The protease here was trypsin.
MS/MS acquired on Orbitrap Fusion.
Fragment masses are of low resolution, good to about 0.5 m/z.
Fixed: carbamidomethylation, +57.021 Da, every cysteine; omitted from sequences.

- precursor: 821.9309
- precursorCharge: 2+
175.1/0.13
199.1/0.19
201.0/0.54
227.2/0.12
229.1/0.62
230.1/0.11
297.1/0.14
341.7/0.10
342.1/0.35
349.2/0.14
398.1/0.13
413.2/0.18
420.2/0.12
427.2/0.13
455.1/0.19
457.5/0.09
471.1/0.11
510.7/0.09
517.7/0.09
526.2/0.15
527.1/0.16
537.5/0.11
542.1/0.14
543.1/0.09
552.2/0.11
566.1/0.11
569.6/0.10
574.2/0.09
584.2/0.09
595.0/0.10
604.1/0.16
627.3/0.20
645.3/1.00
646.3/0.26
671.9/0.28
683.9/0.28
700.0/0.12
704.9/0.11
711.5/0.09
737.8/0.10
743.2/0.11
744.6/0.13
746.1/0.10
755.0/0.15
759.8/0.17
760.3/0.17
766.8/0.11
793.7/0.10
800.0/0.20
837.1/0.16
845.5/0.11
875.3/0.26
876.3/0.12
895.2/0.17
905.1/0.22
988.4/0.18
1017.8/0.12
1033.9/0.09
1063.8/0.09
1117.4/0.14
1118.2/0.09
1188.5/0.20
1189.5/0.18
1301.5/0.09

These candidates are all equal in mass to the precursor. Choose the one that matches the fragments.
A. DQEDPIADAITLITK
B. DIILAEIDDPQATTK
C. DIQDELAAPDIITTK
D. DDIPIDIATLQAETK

B
Tally of matched b and y ions: 2 for A, 14 for B, 2 for C and 0 for D.

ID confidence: 99%
Labelled peaks:
ion	m/z
a(2)	201.0
b(2)	229.1
b(3)	342.1
y(3)	349.2
y(4)	420.2
a(4)	427.2
b(4)	455.1
b(5)	526.2
y(6)	645.3
y(6) M+1	646.3
y(7)	760.3
y(8)	875.3
y(8) M+1	876.3
y(9)	988.4
y(10)	1117.4
y(10) M+1	1118.2
y(11)	1188.5
y(11) M+1	1189.5
y(12)	1301.5